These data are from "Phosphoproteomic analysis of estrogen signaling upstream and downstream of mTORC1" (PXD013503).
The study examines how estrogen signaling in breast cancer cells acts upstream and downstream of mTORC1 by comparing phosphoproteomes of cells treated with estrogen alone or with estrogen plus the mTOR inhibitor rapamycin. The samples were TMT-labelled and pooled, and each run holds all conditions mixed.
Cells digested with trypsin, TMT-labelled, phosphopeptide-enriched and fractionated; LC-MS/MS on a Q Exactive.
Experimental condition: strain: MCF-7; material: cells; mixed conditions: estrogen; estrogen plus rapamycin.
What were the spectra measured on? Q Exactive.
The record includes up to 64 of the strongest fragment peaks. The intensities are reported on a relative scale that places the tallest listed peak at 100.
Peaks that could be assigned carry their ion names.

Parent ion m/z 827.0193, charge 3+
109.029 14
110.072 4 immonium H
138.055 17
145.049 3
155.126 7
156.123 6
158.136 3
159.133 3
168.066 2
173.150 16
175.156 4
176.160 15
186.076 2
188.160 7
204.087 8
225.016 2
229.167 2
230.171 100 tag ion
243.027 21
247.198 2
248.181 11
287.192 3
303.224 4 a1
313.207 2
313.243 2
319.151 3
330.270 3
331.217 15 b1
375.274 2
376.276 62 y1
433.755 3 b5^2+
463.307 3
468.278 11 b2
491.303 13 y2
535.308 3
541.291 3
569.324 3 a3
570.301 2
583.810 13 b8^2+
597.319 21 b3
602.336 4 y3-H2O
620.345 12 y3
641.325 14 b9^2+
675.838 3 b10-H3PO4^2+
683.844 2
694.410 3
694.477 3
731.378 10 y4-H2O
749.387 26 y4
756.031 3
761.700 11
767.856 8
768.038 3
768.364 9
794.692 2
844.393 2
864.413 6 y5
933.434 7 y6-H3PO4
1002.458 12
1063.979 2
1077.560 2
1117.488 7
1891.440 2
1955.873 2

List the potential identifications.
(+229.16)-THELRQGDDS(+79.97)S(+79.97)DEEDK(+229.16) - firm

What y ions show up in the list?
y1, y2, y3, y4 and y5.

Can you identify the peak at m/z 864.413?
Peak at m/z 864.413, assigned y5: the last 5 residues (DEEDK), charge 1+.

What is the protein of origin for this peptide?
Syntaxin-4 (STX4, Q12846), residues 5 to 20.

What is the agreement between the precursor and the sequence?
The m/z calculates to 827.0191, so the error is +0.2 ppm.